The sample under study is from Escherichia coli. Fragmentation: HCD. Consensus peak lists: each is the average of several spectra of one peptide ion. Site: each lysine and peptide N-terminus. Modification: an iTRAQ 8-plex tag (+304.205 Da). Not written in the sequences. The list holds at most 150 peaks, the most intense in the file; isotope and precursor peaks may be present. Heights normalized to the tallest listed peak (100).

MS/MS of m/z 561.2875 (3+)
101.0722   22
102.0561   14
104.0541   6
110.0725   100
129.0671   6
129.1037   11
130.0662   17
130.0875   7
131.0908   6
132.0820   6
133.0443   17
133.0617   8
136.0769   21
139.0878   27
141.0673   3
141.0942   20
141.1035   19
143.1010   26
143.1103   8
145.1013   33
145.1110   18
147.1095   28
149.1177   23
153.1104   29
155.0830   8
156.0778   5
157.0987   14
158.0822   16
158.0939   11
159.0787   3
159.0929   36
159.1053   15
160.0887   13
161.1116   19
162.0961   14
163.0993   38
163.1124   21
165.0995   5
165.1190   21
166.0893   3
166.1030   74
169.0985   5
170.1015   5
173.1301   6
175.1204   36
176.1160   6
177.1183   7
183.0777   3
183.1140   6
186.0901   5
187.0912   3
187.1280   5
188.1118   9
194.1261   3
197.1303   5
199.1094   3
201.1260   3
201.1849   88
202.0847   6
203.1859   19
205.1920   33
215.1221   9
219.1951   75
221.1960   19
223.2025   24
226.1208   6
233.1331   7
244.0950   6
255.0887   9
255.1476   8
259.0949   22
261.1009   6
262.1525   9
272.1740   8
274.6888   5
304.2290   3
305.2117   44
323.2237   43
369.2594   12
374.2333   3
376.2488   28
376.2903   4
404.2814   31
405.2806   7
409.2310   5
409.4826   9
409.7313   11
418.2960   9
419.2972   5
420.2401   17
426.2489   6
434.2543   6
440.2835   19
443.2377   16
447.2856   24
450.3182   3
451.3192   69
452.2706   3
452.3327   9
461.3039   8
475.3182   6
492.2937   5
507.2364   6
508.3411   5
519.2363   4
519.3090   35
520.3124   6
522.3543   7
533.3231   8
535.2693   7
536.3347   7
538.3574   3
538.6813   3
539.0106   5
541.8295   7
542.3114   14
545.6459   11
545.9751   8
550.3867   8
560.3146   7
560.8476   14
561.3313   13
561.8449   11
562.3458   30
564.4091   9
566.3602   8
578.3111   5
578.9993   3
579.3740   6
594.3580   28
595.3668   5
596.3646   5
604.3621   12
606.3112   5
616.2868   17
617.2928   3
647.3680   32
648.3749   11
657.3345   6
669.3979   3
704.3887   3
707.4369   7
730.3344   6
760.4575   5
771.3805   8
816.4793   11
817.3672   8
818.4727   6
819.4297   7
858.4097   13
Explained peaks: immonium Q = 101.07 | immonium M = 104.05 | y1-NH3 = 158.09 | y1 = 175.12 | cleaved tag = 305.21 | a1 = 376.29 | b1 = 404.28 | b1 iso1 = 405.28 | y4-CH4SO = 443.24 | y4 = 507.24 | b2 = 519.31 | b2 iso1 = 520.31 | y5-CH4SO = 542.31 | y5 = 606.31 | b3 = 647.37 | b3 iso1 = 648.37 | y6-CH4SO = 657.33 | b4 = 760.46 | y7-CH4SO = 771.38 | y7-H2O = 817.37 | y8-CH4SO = 858.41
Interpretation: VDQLSNDVNAM[Oxidation]R [very likely, 90%]
Modified residues: oxidation on M11
Chemical formula: C61[13C]7H116N21[15N]O25S
Theoretical neutral mass: 1680.8408 Da
Intensity explained: 15%
Bond coverage: 7 of 11
From protein: Major outer membrane lipoprotein Lpp (lpp, P69776)
Location: 41-52
Protein's organism: Escherichia coli
Order taken from the database: S5-D7, N9-M11